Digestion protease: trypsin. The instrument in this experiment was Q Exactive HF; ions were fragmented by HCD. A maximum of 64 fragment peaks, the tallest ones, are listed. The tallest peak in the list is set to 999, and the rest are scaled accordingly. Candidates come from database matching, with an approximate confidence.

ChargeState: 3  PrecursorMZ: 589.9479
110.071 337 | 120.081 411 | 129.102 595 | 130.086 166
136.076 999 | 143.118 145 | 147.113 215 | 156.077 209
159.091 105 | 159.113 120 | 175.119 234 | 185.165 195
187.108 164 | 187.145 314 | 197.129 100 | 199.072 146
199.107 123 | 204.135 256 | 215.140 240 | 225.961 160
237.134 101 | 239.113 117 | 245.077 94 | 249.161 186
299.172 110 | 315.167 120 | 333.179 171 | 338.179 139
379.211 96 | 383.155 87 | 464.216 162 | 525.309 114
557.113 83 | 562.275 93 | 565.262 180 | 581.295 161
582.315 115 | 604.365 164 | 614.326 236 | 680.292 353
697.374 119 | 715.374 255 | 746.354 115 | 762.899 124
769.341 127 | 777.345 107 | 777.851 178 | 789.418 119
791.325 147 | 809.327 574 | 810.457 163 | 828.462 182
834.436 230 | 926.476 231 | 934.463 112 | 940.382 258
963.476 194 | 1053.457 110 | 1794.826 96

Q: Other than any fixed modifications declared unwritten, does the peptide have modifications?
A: No, none.

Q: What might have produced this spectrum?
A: YITHVTLMEDTMEGK
Confidence: almost certain, 99%

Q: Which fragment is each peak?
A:
136.076 → immonium Y
129.102 → y1-H2O
809.327 → y7
680.292 → y6
110.071 → immonium H
187.145 → int. IT-CO
940.382 → y8
204.135 → y2
715.374 → b6
215.140 → int. IT
614.326 → b5
147.113 → y1
249.161 → a2
828.462 → b7
565.262 → y5
333.179 → y3
130.086 → y1-NH3
187.108 → y2-NH3
810.457 → b7-H2O
464.216 → y4
791.325 → y7-H2O
315.167 → y3-H2O
697.374 → b6-H2O
239.113 → int. TH
746.354 → y13++
1053.457 → y9
237.134 → int. HV
197.129 → int. IT-H2O
245.077 → int. ED

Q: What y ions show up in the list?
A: y1, y2, y3, y4, y5, y6, y7, y8, y9 and y13.

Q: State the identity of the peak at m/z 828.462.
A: The annotation at m/z 828.462 is b7, which stands for the first 7 residues (YITHVTL), charge 1+.

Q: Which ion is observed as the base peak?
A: m/z 136.076: immonium Y, the immonium ion of tyrosine.

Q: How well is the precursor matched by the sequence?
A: With a calculated m/z of 589.9479, the error comes to 0.0 ppm.